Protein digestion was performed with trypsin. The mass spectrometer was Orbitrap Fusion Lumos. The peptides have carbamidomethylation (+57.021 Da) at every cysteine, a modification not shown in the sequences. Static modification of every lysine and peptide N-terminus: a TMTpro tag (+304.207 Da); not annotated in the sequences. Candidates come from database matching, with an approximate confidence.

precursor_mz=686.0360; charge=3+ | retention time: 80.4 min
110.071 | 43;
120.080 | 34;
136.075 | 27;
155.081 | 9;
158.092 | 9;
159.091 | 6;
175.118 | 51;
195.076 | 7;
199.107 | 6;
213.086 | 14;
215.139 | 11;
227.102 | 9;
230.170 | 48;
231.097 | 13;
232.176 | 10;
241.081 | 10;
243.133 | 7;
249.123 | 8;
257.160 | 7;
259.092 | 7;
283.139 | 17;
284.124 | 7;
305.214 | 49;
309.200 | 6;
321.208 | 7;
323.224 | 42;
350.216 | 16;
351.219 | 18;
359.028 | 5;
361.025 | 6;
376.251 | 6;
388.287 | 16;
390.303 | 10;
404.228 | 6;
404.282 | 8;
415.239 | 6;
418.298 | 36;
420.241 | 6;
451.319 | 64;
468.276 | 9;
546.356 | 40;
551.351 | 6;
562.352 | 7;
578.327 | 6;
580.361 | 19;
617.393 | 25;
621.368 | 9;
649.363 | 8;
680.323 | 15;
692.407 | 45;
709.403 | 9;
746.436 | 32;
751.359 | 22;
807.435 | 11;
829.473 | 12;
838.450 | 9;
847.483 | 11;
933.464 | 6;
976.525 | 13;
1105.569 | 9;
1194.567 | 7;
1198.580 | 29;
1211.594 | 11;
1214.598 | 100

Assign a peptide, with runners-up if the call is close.
LQAETEELEEEK
Match confidence: confident, 99%
Runners-up: n/a

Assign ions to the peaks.
intact tag (305.214) | a1 (390.303) | b1 (418.298) | y1 (451.319) | b2 (546.356) | y2-H2O (562.352) | y2 (580.361) | b3 (617.393) | y3 (709.403) | b4 (746.436) | b5-H2O (829.473) | y4 (838.450) | b5 (847.483) | b6 (976.525) | b7 (1105.569)

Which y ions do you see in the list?
y1, y2, y3 and y4.

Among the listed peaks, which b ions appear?
b1, b2, b3, b4, b5, b6 and b7.

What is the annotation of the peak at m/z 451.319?
m/z 451.319 = y1; the last residue (K), charge 1+.